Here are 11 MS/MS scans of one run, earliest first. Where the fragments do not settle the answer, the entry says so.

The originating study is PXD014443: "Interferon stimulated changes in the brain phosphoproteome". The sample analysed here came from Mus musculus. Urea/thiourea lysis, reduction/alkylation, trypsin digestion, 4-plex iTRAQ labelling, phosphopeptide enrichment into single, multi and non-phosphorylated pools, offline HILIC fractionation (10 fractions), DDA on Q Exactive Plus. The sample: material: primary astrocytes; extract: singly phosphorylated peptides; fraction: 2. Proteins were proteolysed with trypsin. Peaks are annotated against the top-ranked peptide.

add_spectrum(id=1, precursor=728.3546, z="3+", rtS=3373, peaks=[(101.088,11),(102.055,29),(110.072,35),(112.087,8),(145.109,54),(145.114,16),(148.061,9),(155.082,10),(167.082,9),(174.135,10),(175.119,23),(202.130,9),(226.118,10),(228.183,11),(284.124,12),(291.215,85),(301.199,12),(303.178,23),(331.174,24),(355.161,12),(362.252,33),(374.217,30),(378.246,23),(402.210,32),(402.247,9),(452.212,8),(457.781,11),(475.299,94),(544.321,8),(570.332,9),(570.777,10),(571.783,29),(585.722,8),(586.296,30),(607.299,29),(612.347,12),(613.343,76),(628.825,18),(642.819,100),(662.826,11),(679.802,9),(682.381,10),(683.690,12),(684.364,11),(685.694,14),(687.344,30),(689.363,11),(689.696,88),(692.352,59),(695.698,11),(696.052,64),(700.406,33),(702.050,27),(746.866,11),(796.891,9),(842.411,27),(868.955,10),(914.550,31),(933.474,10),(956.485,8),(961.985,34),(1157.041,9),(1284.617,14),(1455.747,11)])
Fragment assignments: 291.215: y1+ +K(itraq4); 378.246: y2+ +S; 475.299: y3+ +P; 202.130: b1+ +(itraq4)-G; 331.174: b2+ +E; 402.210: b3+ +A; 956.485: b8+; 571.783: b10++ +GE; 607.299: b11++ +A; 642.819: b12++ +A; 692.352: b13++ +V; 544.321: y4-H3PO4+; 842.411: b7-NH3+; 174.135: a1+; 303.178: a2+; 374.217: a3+; 695.698: parent-H3PO4+++; 155.082: int PG; 284.124: int PGE; 355.161: int PGEA; 102.055: imm E; 112.087: imm R-NH3; 145.109: cleaved tag
Best candidate: (itraq4)-GEATAERPGEAAVASS(ph)PSK(itraq4)
Estimated probability: 0.80
Alternatives: (itraq4)-GEATAERPGEAAVAS(ph)SPSK(itraq4), probability 0.15
Too few site-determining ions to place the modification firmly.
Organism: Mus musculus

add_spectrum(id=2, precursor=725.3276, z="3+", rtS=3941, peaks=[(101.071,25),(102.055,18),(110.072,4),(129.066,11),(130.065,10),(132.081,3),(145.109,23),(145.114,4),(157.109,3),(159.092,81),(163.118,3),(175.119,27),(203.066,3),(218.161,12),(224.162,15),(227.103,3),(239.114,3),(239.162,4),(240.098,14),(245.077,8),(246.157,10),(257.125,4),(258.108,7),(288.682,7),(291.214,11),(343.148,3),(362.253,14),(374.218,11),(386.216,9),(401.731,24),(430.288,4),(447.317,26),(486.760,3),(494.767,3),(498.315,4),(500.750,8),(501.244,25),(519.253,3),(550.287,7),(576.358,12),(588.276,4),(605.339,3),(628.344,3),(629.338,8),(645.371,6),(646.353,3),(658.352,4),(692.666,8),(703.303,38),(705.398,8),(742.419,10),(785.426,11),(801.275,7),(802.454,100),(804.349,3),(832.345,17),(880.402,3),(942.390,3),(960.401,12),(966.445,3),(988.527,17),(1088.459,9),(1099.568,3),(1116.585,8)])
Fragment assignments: 175.119: y1+ +R; 447.317: y2+ +K(itraq4); 224.162: y2++; 576.358: y3+ +E; 288.682: y3++; 705.398: y4+ +E; 802.454: y5+ +P; 401.731: y5++; 988.527: y6+ +W; 494.767: y6++; 1116.585: y7+ +Q; 246.157: b1+ +(itraq4)-T; 519.253: b4+ +ASD; 801.275: b6+ +S(ph)D; 157.109: y1-H2O+; 430.288: y2-NH3+; 785.426: y5-NH3+; 1099.568: y7-NH3+; 550.287: y7-NH3++; 880.402: y13-H3PO4++; 386.216: b3-H2O+; 501.244: b4-H2O+; 588.276: b5-H3PO4+; 703.303: b6-H3PO4+; 832.345: b7-H3PO4+; 960.401: b8-H3PO4+; 1088.459: b9-H3PO4+; 218.161: a1+; 692.666: parent-H3PO4+++; 203.066: int SD; 227.103: int PE; 240.098: int EQ-H2O; 245.077: int DE; 257.125: int QQ; 258.108: int EQ; 628.344: int PEEK(itraq4); 101.071: imm Q; 102.055: imm E; 159.092: imm W; 145.109: cleaved tag
Best candidate: (itraq4)-TASDS(ph)DEQQWPEEK(itraq4)R
Estimated probability: 0.60
Alternatives: (itraq4)-TAS(ph)DSDEQQWPEEK(itraq4)R, probability 0.40
Too few site-determining ions to place the modification firmly.
Organism: Mus musculus

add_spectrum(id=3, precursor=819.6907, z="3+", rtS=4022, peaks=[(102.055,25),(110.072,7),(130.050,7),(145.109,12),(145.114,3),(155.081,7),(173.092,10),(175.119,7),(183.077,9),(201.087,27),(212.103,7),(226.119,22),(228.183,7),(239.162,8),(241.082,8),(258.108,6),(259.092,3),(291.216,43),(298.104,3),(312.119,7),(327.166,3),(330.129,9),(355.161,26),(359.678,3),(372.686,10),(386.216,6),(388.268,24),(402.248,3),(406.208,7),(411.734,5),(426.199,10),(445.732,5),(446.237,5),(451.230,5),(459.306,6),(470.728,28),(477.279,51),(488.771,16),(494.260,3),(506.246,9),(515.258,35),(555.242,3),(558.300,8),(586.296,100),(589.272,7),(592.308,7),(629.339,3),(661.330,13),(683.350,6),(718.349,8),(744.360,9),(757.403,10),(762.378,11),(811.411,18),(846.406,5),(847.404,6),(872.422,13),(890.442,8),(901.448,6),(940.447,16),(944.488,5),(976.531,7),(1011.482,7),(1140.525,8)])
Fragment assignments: 291.216: y1+ +K(itraq4); 477.279: y3+ +GE; 592.308: y4+ +D; 386.216: b3+ +(itraq4)-GPS; 515.258: b4+ +E; 586.296: b5+ +A; 683.350: b6+ +P; 811.411: b7+ +Q; 940.447: b8+ +E; 1011.482: b9+ +A; 1140.525: b10+ +E; 402.248: y2-H2O+; 661.330: y5-H3PO4+; 762.378: y6-H3PO4+; 890.442: y8-H3PO4+; 558.300: a5+; 155.081: int AT-H2O; 173.092: int AT; 183.077: int EA-H2O; 201.087: int EA; 226.119: int PQ; 241.082: int EE-H2O; 258.108: int QE; 259.092: int EE; 312.119: int EAE-H2O; 330.129: int EAE; 355.161: int PQE; 426.199: int EAPQ; 555.242: int PQEAE; 102.055: imm E; 145.109: cleaved tag
Best candidate: (itraq4)-GPSEAPQEAEAEEGATS(ph)DGEK(itraq4)
Estimated probability: 0.90
Alternatives: (itraq4)-GPSEAPQEAEAEEGAT(ph)SDGEK(itraq4), probability 0.05
Too few site-determining ions to place the modification firmly.
Chemical formula: C91[13C]6H154N25[15N]2O45P
Monoisotopic mass: 2456.0472 Da
Precursor error: +1.3 ppm
Intensity explained: 67%
Bonds covered: 11 of 20
Organism: Mus musculus

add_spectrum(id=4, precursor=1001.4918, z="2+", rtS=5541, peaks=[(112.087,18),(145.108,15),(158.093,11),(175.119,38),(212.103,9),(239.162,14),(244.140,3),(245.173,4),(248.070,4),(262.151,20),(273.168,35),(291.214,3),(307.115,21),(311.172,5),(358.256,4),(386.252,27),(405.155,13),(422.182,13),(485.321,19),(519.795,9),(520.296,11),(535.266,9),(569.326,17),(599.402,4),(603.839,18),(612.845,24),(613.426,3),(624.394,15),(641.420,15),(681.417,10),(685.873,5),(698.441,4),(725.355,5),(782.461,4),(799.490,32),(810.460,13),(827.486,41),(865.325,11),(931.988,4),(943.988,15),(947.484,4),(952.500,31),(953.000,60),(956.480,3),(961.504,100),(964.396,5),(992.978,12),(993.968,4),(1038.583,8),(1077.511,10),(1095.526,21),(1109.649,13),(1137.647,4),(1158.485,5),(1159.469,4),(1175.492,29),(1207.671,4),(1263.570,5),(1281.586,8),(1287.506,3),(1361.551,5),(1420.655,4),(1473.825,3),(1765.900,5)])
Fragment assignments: 175.119: y1+ +R; 262.151: y2+ +S; 422.182: y3+ +C(cam); 535.266: y4+ +I; 865.325: y6+ +S(ph)Y; 964.396: y7+ +V; 1175.492: y9+ +PN; 1361.551: y11+ +GE; 273.168: b1+ +(itraq4)-Q; 386.252: b2+ +L; 485.321: b3+ +V; 641.420: b4+ +R; 698.441: b5+ +G; 827.486: b6+ +E; 1038.583: b8+ +PN; 519.795: b8++; 1137.647: b9+ +V; 569.326: b9++; 158.093: y1-NH3+; 244.140: y2-H2O+; 405.155: y3-NH3+; 1077.511: y9-H3PO4+; 1287.506: y10-NH3+; 1263.570: y11-H3PO4+; 624.394: b4-NH3+; 681.417: b5-NH3+; 810.460: b6-NH3+; 603.839: b10-H3PO4++; 725.355: b11-H2O++; 245.173: a1+; 358.256: a2+; 613.426: a4+; 799.490: a6+; 1109.649: a9+; 952.500: parent-H3PO4++; 992.978: parent-NH3++; 212.103: int PN; 248.070: int C(cam)S; 311.172: int PNV; 112.087: imm R-NH3; 145.108: cleaved tag; 520.296: b8++ isotope; 953.000: parent-H3PO4++ isotope
Best candidate: (itraq4)-QLVRGEPNVS(ph)YIC(cam)SR
Estimated probability: 0.60
Alternatives: (itraq4)-QLVRGEPNVSY(ph)IC(cam)SR, probability 0.40
Too few site-determining ions to place the modification firmly.

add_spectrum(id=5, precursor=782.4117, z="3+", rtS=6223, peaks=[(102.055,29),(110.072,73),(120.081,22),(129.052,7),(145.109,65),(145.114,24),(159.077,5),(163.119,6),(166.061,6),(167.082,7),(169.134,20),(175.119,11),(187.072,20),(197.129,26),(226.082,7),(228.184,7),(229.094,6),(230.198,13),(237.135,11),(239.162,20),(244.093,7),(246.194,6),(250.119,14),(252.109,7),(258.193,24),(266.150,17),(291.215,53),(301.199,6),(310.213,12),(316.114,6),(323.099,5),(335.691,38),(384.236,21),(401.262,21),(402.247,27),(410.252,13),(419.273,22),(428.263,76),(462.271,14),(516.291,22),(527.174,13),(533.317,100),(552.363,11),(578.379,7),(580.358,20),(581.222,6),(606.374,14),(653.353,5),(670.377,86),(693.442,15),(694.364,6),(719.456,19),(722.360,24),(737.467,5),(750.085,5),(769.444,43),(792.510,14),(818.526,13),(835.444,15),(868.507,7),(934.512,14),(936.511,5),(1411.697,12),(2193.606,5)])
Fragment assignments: 291.215: y1+ +K(itraq4); 419.273: y2+ +Q; 533.317: y3+ +N; 670.377: y4+ +H; 335.691: y4++; 769.444: y5+ +V; 868.507: y6+ +V; 1411.697: y11+; 258.193: b1+ +(itraq4)-I; 722.360: b5+; 835.444: b6+ +L; 934.512: b7+ +V; 401.262: y2-H2O+; 402.247: y2-NH3+; 516.291: y3-NH3+; 653.353: y4-NH3+; 428.263: b3-H3PO4+; 737.467: b6-H3PO4+; 230.198: a1+; 694.364: a5+; 159.077: int GE-CO; 169.134: int PV-CO; 187.072: int GE; 197.129: int PV; 226.082: int EN-H2O; 229.094: int NN; 237.135: int VH; 244.093: int EN; 252.109: int HN; 310.213: int PVL; 316.114: int GEE; 102.055: imm E; 110.072: imm H; 145.109: cleaved tag
Best candidate: (itraq4)-ITS(ph)PVLVGEENNVVHNQK(itraq4)
Estimated probability: 0.90
Alternatives: (itraq4)-IT(ph)SPVLVGEENNVVHNQK(itraq4), probability 0.05
Too few site-determining ions to place the modification firmly.
Chemical formula: C93[13C]6H166N27[15N]2O34P
Monoisotopic mass: 2344.2032 Da
Precursor error: +4.3 ppm
Intensity explained: 72%
Bonds covered: 10 of 17
Organism: Mus musculus

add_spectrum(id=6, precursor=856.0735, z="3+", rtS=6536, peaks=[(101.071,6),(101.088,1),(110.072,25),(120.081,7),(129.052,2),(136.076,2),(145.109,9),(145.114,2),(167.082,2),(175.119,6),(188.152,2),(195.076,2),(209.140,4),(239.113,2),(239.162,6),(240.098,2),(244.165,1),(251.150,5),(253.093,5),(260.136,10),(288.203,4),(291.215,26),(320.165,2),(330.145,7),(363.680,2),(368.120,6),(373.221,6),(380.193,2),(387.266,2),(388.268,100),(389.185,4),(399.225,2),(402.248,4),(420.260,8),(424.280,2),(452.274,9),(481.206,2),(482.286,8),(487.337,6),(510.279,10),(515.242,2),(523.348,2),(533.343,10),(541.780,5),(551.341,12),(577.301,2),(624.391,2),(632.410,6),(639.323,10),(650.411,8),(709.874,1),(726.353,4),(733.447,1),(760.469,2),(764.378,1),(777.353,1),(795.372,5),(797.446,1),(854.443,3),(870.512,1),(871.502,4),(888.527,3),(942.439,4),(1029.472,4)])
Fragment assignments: 291.215: y1+ +K(itraq4); 388.268: y2+ +P; 487.337: y3+ +V; 624.391: y4+ +H; 854.443: y6+ +DD; 260.136: b1+ +(itraq4)-D; 373.221: b2+ +L; 510.279: b3+ +H; 639.323: b4+ +E; 320.165: b4++; 726.353: b5+ +S; 363.680: b5++; 795.372: b6-H3PO4+; 942.439: b7-H3PO4+; 1029.472: b8-H3PO4+; 515.242: b8-H3PO4++; 482.286: a3+; 251.150: int LH; 253.093: int DH; 368.120: int DDH; 380.193: int LHE; 481.206: int IDDH; 101.071: imm Q; 110.072: imm H; 120.081: imm F; 145.109: cleaved tag
Best candidate: (itraq4)-DLHESS(ph)FSLSGSQIDDHVPK(itraq4)
Estimated probability: 0.65
Alternatives: (itraq4)-DLHESSFS(ph)LSGSQIDDHVPK(itraq4), probability 0.30
Too few site-determining ions to place the modification firmly.
Organism: Mus musculus

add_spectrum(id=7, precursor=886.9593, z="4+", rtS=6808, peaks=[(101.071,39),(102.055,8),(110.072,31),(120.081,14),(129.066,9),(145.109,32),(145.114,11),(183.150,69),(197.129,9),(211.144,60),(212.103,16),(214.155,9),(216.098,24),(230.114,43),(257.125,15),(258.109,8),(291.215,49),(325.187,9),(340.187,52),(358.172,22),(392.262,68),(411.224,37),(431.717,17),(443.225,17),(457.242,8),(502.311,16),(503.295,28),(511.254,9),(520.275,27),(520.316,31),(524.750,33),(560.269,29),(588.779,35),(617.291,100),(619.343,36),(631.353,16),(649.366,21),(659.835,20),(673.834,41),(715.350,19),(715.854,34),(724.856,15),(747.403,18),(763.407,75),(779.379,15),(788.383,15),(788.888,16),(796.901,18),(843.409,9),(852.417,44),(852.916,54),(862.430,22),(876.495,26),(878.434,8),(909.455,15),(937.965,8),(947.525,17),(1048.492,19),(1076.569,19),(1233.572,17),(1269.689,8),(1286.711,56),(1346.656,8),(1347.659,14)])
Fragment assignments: 291.215: y1+ +K(itraq4); 392.262: y2+ +T; 520.316: y3+ +Q; 649.366: y4+ +E; 325.187: y4++; 763.407: y5+ +N; 876.495: y6+ +I; 947.525: y7+ +A; 1076.569: y8+ +E; 1286.711: y10+ +PL; 520.275: b3+ +(itraq4)-HTH; 619.343: b4+ +V; 747.403: b5+ +Q; 862.430: b6+ +D; 431.717: b6++; 1048.492: b8+ +GE; 524.750: b8++; 560.269: b9++ +A; 588.779: b10++ +G; 1233.572: b11+ +G; 617.291: b11++; 1346.656: b12+ +I; 673.834: b12++; 788.383: b14++ +TQ; 852.417: b15++ +Q; 502.311: y3-H2O+; 503.295: y3-NH3+; 631.353: y4-H2O+; 1269.689: y10-NH3+; 715.350: b13-H2O++; 779.379: b14-H2O++; 843.409: b15-H2O++; 129.066: int AG; 183.150: int PL-CO; 197.129: int VP; 211.144: int PL; 212.103: int TQ-H2O; 216.098: int TN; 230.114: int TQ; 257.125: int QQ; 258.109: int EQ; 340.187: int PLE; 358.172: int TQQ; 411.224: int PLEA; 101.071: imm Q; 102.055: imm E; 110.072: imm H; 145.109: cleaved tag; 788.888: b14++ isotope; 852.916: b15++ isotope
Best candidate: (itraq4)-HTHVQDGEAGGITQQIGATNVPLEAINEQTK(itraq4)
Estimated probability: 0.99
Chemical formula: C145[13C]6H246N44[15N]2O52
Monoisotopic mass: 3543.8161 Da
Precursor error: -2.3 ppm
Intensity explained: 88%
Bonds covered: 20 of 30
Organism: Mus musculus

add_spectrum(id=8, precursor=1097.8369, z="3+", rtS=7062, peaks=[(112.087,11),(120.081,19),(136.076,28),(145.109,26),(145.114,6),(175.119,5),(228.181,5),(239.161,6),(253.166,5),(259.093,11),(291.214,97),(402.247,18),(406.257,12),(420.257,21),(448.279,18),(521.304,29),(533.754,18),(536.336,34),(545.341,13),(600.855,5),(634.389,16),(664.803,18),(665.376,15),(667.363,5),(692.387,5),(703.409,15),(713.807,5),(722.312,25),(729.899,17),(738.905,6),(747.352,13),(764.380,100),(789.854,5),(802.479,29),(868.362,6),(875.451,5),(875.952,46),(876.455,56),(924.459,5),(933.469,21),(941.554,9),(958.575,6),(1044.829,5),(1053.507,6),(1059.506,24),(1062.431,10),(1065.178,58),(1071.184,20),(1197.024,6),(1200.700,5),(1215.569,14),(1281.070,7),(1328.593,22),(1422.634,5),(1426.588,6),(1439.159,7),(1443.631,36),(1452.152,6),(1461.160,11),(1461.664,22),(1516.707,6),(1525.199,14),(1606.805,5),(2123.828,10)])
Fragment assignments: 291.214: y1+ +K(itraq4); 420.257: y2+ +E; 521.304: y3+ +T; 634.389: y4+ +I; 448.279: b2+ +(itraq4)-FR; 764.380: b6+; 533.754: b9++ +TSN; 1328.593: b11+ +FD; 664.803: b11++; 1443.631: b12+ +D; 722.312: b12++; 868.362: b14++ +YE; 402.247: y2-H2O+; 703.409: y5-H3PO4+; 802.479: y6-H3PO4+; 958.575: y7-H3PO4+; 536.336: y8-H3PO4++; 1200.700: y9-H3PO4+; 600.855: y9-H3PO4++; 665.376: y10-H3PO4++; 729.899: y11-H3PO4++; 875.952: y13-H3PO4++; 933.469: y14-H3PO4++; 1215.569: y19-H3PO4++; 747.352: b6-NH3+; 1426.588: b12-NH3+; 713.807: b12-NH3++; 1452.152: b24-H3PO4++; 1065.178: parent-H3PO4+++; 259.093: int EE; 112.087: imm R-NH3; 120.081: imm F; 136.076: imm Y; 145.109: cleaved tag; 876.455: y13-H3PO4++ isotope
Best candidate: (itraq4)-FRGSGDTSNFDDYEEEEIRVS(ph)ITEK(itraq4)
Estimated probability: 0.99
Chemical formula: C132[13C]6H212N35[15N]2O54P
Monoisotopic mass: 3290.4860 Da
Precursor error: +0.9 ppm
Intensity explained: 78%
Bonds covered: 10 of 24
Organism: Mus musculus

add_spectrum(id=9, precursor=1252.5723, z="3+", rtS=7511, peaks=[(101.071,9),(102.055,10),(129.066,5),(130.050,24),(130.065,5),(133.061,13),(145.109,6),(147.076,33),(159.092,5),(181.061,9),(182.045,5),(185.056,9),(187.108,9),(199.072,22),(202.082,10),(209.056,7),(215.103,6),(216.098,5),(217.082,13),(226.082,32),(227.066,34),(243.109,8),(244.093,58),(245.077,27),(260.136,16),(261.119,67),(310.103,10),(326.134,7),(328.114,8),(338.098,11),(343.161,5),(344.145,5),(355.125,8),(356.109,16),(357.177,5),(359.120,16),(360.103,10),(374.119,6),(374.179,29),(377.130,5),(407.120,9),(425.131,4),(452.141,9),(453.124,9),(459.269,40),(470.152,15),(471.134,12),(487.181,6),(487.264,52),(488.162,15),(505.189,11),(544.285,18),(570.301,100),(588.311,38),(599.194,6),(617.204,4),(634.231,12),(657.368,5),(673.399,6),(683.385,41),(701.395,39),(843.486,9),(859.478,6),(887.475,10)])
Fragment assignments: 147.076: y1+ +Q; 261.119: y2+ +N; 505.189: y4+ +DE; 634.231: y5+ +E; 260.136: b1+ +(itraq4)-D; 374.179: b2+ +N; 487.264: b3+ +L; 588.311: b4+ +T; 701.395: b5+ +L; 887.475: b6+ +W; 129.066: y1-H2O+; 130.050: y1-NH3+; 243.109: y2-H2O+; 244.093: y2-NH3+; 487.181: y4-H2O+; 488.162: y4-NH3+; 617.204: y5-NH3+; 570.301: b4-H2O+; 683.385: b5-H2O+; 459.269: a3+; 673.399: a5+; 859.478: a6+; 187.108: int DV-CO; 215.103: int DV; 217.082: int ED-CO; 227.066: int ED-H2O; 245.077: int ED; 326.134: int DVE-H2O; 343.161: int QDV; 344.145: int DVE; 356.109: int EDE-H2O; 357.177: int LQD; 359.120: int DEN; 374.119: int EDE; 101.071: imm Q; 102.055: imm E; 159.092: imm W; 145.109: cleaved tag
Best candidate: (itraq4)-DNLTLWTSDM(ox)QGDGEEQNK(itraq4)EALQDVEDENQ
Estimated probability: 0.90
Chemical formula: C148[13C]6H239N41[15N]2O64S
Monoisotopic mass: 3754.6632 Da
Precursor error: +8.5 ppm
Intensity explained: 75%
Bonds covered: 10 of 29
Organism: Mus musculus

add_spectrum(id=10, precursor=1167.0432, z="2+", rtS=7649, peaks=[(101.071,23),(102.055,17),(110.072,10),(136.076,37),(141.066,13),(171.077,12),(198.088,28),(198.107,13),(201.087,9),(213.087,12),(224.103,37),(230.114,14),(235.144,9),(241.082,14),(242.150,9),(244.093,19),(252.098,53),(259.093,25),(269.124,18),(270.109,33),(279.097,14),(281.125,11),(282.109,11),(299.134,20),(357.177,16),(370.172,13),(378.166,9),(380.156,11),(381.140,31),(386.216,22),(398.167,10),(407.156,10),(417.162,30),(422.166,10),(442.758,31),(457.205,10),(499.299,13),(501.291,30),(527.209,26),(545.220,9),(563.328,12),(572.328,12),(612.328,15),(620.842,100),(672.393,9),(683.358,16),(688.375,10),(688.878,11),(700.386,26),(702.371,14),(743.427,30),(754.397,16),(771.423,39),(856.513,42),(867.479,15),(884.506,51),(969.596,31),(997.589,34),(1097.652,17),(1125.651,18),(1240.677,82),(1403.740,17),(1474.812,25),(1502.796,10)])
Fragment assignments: 501.291: b3+ +(itraq4)-RAE; 572.328: b4+ +A; 700.386: b5+ +Q; 771.423: b6+ +A; 884.506: b7+ +L; 997.589: b8+ +L; 1125.651: b9+ +Q; 563.328: b9++; 1240.677: b10+ +D; 620.842: b10++; 1403.740: b11+ +Y; 702.371: b11++; 1502.796: b12+ +V; 259.093: y2-H2O+; 417.162: y4-H3PO4+; 545.220: y5-H3PO4+; 683.358: b5-NH3+; 754.397: b6-NH3+; 867.479: b7-NH3+; 612.328: b10-NH3++; 672.393: a5+; 743.427: a6+; 856.513: a7+; 969.596: a8+; 1097.652: a9+; 1474.812: a12+; 201.087: int AE; 230.114: int TQ; 242.150: int LQ; 244.093: int QD; 279.097: int DY; 357.177: int LQD; 378.166: int DYV; 407.156: int QDY; 101.071: imm Q; 102.055: imm E; 136.076: imm Y
Best candidate: (itraq4)-RAEAQALLQDYVSTQS(ph)AEE
Estimated probability: 0.65
Alternatives: (itraq4)-RAEAQALLQDYVS(ph)TQSAEE, probability 0.20; (itraq4)-RAEAQALLQDYVST(ph)QSAEE, probability 0.15
Too few site-determining ions to place the modification firmly.

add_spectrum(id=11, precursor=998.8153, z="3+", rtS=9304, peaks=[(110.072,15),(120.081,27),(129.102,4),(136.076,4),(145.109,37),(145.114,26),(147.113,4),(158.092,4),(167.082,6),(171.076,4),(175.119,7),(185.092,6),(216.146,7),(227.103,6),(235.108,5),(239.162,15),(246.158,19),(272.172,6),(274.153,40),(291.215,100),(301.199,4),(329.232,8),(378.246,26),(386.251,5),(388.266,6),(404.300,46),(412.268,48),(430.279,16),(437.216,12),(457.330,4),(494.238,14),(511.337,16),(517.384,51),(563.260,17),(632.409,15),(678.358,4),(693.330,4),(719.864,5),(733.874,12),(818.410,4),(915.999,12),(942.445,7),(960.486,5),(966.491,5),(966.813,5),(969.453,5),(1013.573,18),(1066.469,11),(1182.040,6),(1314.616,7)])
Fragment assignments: 291.215: y1+ +K(itraq4); 404.300: y2+ +L; 517.384: y3+ +L; 632.409: y4+ +D; 1013.573: y7+ +SFF; 915.999: y14++; 274.153: b1+ +(itraq4)-E; 437.216: b2+ +Y; 494.238: b3+ +G; 678.358: y11-H2O++; 563.260: b4-H3PO4+; 733.874: b11-H3PO4++; 942.445: b16-H3PO4++; 246.158: a1+; 235.108: int SF; 120.081: imm F; 136.076: imm Y; 145.109: cleaved tag
Best candidate: (itraq4)-EYGS(ph)TSSIDK(itraq4)QGTSGDSFFDLLK(itraq4)
Estimated probability: 0.50
Alternatives: (itraq4)-EYGSTS(ph)SIDK(itraq4)QGTSGDSFFDLLK(itraq4), probability 0.25; (itraq4)-EYGST(ph)SSIDK(itraq4)QGTSGDSFFDLLK(itraq4), probability 0.15; (itraq4)-EYGSTSS(ph)IDK(itraq4)QGTSGDSFFDLLK(itraq4), probability 0.10
Too few site-determining ions to place the modification firmly.
Organism: Mus musculus